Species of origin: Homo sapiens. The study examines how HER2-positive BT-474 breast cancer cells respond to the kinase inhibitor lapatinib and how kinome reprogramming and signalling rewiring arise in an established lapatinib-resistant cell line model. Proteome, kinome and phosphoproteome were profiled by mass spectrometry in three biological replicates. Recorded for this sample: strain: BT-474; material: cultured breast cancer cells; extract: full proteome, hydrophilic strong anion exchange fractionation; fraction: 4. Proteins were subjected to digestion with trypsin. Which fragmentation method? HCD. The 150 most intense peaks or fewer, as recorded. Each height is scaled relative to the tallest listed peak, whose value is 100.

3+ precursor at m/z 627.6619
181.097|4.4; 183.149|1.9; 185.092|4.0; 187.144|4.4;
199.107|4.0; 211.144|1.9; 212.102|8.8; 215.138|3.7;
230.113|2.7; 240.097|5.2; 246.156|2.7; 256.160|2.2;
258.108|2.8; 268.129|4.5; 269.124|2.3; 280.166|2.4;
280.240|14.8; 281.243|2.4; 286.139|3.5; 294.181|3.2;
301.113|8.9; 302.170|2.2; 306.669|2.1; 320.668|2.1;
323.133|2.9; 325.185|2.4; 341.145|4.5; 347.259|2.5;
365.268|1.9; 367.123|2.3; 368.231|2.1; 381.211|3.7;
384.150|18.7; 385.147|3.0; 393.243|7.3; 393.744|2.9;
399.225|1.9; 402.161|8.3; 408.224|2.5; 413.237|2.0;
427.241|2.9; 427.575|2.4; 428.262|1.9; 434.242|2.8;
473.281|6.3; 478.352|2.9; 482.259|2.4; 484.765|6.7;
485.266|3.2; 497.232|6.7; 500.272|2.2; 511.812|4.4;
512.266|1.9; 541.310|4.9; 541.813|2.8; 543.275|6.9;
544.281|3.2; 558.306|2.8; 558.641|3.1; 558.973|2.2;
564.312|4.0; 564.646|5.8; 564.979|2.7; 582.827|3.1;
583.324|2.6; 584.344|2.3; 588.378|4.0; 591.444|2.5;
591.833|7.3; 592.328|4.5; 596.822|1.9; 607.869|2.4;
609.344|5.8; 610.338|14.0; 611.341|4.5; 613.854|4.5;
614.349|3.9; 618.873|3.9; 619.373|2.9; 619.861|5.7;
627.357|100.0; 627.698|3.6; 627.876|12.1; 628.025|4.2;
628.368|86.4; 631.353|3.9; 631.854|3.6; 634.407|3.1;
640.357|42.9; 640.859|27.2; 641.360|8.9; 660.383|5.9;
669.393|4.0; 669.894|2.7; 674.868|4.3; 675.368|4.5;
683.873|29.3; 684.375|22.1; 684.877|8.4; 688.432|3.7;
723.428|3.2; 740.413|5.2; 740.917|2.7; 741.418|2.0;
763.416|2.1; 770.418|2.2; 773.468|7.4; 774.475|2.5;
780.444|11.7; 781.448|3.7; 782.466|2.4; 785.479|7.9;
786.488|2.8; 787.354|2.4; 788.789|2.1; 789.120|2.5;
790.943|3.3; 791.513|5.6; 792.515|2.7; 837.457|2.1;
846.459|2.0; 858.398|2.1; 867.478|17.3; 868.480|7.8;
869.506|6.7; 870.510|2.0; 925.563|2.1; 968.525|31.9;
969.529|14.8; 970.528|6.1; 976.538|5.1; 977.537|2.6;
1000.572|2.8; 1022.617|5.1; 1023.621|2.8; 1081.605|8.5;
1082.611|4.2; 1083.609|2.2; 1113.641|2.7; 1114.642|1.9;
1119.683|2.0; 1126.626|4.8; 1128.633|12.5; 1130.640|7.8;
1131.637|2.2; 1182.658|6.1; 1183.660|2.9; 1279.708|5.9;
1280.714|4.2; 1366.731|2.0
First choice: [+43.0058]-EQTLSPTITSGLHNIAR 0.99
PTMs: carbamylation on the N-terminus; Monoisotopic mass: 1879.9752 Da; Mass error: -6.0 ppm; Intensity explained: 47%; Backbone bonds with an ion: 13 of 16; Protein: Protein transport protein Sec31A (SEC31A, O94979); Protein positions: 1159-1175; Measured neutral mass: 1879.964 Da
Peak annotations:
181.10: int. PT-H2O
185.09: int. SP
187.14: int. TL-CO
199.11: int. PT
212.10: int. QT-H2O
215.14: int. TL
230.11: int. QT
246.16: y(2)
268.13: int. SPT-H2O
286.14: int. SPT
301.11: b(2)
302.17: int. TLS
384.15: b(3)-H2O
399.23: int. TLSP
402.16: b(3)
413.24: int. PTIT
434.24: y(8)^2
473.28: y(4)
484.77: y(9)^2
485.27: y(9)^2 M+1
497.23: b(4)-H2O
500.27: int. PTITS
541.31: y(10)^2
541.81: y(10)^2 M+1
582.83: y(11)-H2O^2
583.32: y(11)-H2O^2 M+1
591.83: y(11)^2
610.34: y(5)
611.34: y(5) M+1
631.35: y(12)-H2O^2
631.85: y(12)-H2O^2 M+1
640.36: y(12)^2
640.86: y(12)^2 M+1
641.36: y(12)^2 M+2
674.87: y(13)-H2O^2
675.37: y(13)-NH3^2
683.87: y(13)^2
684.38: y(13)^2 M+1
684.88: y(13)^2 M+2
723.43: y(6)
740.41: y(14)^2
740.92: y(14)^2 M+1
741.42: y(14)^2 M+2
763.42: y(7)-NH3
780.44: y(7)
781.45: y(7) M+1
790.94: y(15)^2
846.46: y(16)-NH3^2
867.48: y(8)
868.48: y(8) M+1
968.53: y(9)
969.53: y(9) M+1
970.53: y(9) M+2
1081.61: y(10)
1082.61: y(10) M+1
1083.61: y(10) M+2
1182.66: y(11)
1183.66: y(11) M+1
1279.71: y(12)
1280.71: y(12) M+1
1366.73: y(13)